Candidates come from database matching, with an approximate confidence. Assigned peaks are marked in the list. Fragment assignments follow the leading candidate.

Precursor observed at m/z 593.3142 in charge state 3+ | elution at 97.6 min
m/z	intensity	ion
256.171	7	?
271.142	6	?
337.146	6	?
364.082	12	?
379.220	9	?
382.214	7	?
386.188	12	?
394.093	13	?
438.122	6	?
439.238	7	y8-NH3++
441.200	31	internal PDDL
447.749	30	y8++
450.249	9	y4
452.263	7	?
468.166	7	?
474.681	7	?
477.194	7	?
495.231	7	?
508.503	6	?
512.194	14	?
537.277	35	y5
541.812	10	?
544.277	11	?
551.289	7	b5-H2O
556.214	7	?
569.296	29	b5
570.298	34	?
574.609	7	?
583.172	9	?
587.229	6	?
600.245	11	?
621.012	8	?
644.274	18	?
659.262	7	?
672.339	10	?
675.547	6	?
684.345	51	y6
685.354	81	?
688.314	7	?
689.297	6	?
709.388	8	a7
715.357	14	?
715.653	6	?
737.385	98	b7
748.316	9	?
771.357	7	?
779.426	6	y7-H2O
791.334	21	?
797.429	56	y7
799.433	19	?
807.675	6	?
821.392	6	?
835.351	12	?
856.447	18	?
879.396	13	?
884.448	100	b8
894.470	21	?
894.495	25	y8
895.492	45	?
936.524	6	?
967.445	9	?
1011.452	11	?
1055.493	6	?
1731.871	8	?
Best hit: KPDDLPAFPLFSAFGR
Conf.: probable
Alternatives: none
Precursor error: +0.5 ppm | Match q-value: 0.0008 | Source protein: Choline transporter-like protein 2 (SLC44A2, Q8IWA5) | Residues: 481-496 | Observed mass: 1776.921 Da | Residues whose order the peaks leave open: K1-L5, P6-A7, A13-R16

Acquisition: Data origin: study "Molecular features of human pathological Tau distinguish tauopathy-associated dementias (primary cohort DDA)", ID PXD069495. The sample was obtained from Homo sapiens. Sample conditions: material: cerebral cortex; clinical group: Alzheimer disease; extract: sarkosyl-insoluble fraction. Protease: trypsin. The spectra were recorded on timsTOF Pro.